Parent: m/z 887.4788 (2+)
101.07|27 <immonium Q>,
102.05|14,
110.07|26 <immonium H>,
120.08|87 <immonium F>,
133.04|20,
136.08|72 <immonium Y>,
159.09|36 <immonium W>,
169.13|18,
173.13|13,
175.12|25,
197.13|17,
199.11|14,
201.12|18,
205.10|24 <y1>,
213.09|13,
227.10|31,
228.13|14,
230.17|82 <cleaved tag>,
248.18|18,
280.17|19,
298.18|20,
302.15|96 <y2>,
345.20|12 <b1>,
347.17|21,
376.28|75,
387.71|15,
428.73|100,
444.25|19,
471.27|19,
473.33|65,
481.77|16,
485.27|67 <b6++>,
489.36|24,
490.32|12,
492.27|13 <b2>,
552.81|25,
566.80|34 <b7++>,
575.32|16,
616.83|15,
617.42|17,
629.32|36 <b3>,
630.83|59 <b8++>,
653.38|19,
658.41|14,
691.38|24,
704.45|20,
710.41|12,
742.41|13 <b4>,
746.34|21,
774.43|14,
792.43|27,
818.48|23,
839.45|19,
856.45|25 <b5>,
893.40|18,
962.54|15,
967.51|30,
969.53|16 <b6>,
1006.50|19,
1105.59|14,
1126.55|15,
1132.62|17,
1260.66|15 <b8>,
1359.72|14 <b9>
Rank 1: [+229.1629]-DFHINLYQVLPW
Confidence: firm
Modifications: a TMT 6/10/11-plex tag on the N-terminus
Error: -1.3 ppm
Bond coverage: 11 of 11
Observed mass: 1772.943 Da
Order not fixed by the main ion series: none

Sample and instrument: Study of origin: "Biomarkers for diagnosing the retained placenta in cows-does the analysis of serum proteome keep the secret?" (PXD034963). The sample was obtained from Bos taurus. The study asked whether the serum proteome of dairy cows reveals biomarkers of retained placenta. Serum collected 12-24 h after calving from 9 cows with retained placenta and 6 with physiologic puerperium was compared by TMT-labelled LC-MS/MS, with each run holding five samples plus a pooled internal standard. Conditions of this sample: material: serum; time: 12-24 h after calving; mixed groups: retained placenta and physiologic puerperium samples plus pooled internal standard. The protease used was trypsin. Spectrometer: Q Exactive.